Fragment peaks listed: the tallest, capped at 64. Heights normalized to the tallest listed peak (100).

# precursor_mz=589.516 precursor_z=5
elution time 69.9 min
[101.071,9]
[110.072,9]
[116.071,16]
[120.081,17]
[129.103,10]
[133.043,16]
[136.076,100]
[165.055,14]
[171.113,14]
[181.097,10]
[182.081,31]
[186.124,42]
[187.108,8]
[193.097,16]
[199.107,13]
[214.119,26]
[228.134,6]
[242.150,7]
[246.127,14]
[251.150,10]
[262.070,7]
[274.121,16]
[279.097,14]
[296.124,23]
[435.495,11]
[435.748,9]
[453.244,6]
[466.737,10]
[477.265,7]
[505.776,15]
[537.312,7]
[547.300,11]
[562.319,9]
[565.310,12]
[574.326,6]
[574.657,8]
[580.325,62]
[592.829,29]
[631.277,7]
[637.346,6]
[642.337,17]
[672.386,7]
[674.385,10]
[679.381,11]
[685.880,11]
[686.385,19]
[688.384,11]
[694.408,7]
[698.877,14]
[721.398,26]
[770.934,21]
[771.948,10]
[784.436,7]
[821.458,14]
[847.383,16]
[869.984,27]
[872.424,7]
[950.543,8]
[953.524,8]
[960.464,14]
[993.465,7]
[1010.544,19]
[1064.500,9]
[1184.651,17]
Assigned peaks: y5 = 637.35, y8 = 950.54, y10 = 1184.65, y10++ = 592.83, y12++ = 685.88, y13++ = 721.40, y14++ = 770.93, y15++ = 821.46, y16++ = 869.98, y16+++ = 580.33, b2 = 214.12, b8 = 872.42, b5-H2O = 453.24, a2 = 186.12, int VA = 171.11, int PT-H2O = 181.10, int SV = 187.11, int PT = 199.11, int IN = 228.13, int LQ = 242.15, int C[Carbamidomethyl]L-CO = 246.13, int C[Carbamidomethyl]L = 274.12, immonium Q = 101.07, immonium H = 110.07, immonium C(cam) = 133.04, immonium Y = 136.08, y12++ M+1 = 686.39
Call: NVASVC[Carbamidomethyl]LQIGYPTVASVPHSIINGYKR
Est. probability: 0.90
Other candidates: n/a
Mods: carbamidomethylation on C6
Formula: C131H211N37O38S
Calculated mass: 2942.5436 Da
From protein: Large ribosomal subunit protein uL10 (RPLP0, P05388)
Species: Homo sapiens
Neutral mass: 2942.544 Da

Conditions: Derived from Homo sapiens. The sample: strain: Jurkat; extract: K-GG peptide immunoprecipitation; method: SILAC triple labelling (light/medium/heavy), basic reversed-phase fractionation; fraction: basic reversed-phase fraction 1. Protein cleavage by trypsin. Fragmentation method: HCD.